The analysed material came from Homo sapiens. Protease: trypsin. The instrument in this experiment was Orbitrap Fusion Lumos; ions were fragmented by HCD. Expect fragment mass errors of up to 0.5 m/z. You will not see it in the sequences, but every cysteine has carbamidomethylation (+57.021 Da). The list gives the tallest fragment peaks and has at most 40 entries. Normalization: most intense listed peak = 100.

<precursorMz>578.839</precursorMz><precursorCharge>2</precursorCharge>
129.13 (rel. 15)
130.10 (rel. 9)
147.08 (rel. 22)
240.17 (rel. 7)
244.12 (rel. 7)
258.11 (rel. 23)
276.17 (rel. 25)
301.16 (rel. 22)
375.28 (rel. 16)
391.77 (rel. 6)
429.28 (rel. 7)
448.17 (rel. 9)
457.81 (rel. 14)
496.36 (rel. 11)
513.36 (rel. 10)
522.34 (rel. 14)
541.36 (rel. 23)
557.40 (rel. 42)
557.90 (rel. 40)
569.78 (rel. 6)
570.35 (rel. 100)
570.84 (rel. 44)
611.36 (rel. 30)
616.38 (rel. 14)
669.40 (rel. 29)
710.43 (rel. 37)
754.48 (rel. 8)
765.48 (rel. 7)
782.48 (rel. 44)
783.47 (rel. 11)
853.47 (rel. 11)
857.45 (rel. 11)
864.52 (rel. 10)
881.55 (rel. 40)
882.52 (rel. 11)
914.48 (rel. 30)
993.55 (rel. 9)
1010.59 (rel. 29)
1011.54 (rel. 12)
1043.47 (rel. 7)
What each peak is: 129.13 [y1-H2O], 147.08 [y1], 258.11 [y2-H2O], 276.17 [y2], 375.28 [y3], 391.77 [b6++], 513.36 [a4], 541.36 [b4], 569.78 [prec-H2O++], 616.38 [y5], 669.40 [b5], 754.48 [a6], 765.48 [b6-NH3], 782.48 [b6], 783.47 [b6 isotope], 864.52 [b7-NH3], 881.55 [b7], 882.52 [b7 isotope], 993.55 [b8-NH3], 1010.59 [b8], 1011.54 [b8 isotope]
Assignment: [Carbamyl]-RLLDQIVEK
Certainty: uncertain
Close rivals: n/a